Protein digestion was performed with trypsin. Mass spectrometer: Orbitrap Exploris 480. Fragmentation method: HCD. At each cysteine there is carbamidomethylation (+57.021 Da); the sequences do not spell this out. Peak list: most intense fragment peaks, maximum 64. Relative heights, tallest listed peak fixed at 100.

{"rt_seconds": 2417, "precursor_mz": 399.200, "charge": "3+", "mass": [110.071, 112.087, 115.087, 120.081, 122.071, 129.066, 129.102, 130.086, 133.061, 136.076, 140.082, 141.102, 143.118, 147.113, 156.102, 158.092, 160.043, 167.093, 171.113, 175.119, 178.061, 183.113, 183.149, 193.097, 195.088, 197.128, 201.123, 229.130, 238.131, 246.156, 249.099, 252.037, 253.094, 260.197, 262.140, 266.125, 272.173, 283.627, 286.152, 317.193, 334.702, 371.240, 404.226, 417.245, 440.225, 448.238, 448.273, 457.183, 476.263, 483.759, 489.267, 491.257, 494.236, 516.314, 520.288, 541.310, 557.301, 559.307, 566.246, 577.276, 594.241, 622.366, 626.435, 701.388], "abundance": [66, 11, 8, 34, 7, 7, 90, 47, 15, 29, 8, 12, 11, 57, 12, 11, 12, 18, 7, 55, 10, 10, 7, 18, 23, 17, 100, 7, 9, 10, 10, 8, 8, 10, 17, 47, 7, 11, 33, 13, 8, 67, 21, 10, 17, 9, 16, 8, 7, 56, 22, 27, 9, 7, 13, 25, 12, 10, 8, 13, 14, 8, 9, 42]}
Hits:
1) GHFDHIGAVDK [99%]
Elemental formula: C53H78N16O16; Monoisotopic mass: 1194.5782 Da; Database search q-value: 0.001; Neutral mass: 1194.578 Da; Specificity: one end was not made by the enzyme
Explained peaks: 110.071 (immonium H); 120.081 (immonium F); 129.102 (y1-18); 130.086 (y1-17); 147.113 (y1); 167.093 (a2); 195.088 (b2); 262.140 (y2); 457.183 (b4); 489.267 (y5); 566.246 (a5); 594.241 (b5)